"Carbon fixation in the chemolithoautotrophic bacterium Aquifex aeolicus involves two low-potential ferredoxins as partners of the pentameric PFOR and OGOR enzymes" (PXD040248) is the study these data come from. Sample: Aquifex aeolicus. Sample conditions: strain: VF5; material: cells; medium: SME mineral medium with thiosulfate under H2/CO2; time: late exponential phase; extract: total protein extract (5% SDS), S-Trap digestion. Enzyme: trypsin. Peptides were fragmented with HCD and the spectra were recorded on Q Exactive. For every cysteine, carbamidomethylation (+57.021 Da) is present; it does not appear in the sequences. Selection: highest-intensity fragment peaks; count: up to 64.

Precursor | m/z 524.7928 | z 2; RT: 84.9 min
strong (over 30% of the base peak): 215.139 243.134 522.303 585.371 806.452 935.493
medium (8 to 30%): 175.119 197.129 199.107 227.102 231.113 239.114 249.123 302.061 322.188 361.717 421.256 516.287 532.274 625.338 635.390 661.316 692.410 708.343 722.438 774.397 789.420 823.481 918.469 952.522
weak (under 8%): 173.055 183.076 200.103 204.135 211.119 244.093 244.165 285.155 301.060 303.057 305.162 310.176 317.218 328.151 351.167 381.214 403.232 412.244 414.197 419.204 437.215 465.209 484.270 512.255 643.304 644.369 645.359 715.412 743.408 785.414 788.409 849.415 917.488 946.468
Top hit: IENGITVFR, probability 0.99
Mods: none
Chemical formula: C47H77N13O14
Monoisotopic mass: 1047.5713 Da
Cleavages seen: 8 of 8
Protein: Pyruvate carboxylase c-terminal domain (pycA, O67484)
Protein positions: 129-137
Peptide ends: one end was not made by the enzyme
Stretches of unproven order: none
Matched peaks:
| m/z | ion |
|---|---|
| 175.119 | y(1) |
| 215.139 | a(2) |
| 243.134 | b(2) |
| 244.093 | int(EN) |
| 285.155 | int(NGI) |
| 305.162 | y(2)-NH3 |
| 322.188 | y(2) |
| 414.197 | b(4) |
| 421.256 | y(3) |
| 522.303 | y(4) |
| 635.390 | y(5) |
| 692.410 | y(6) |
| 789.420 | y(7)-NH3 |
| 806.452 | y(7) |
| 917.488 | y(8)-H2O |
| 918.469 | y(8)-NH3 |
| 935.493 | y(8) |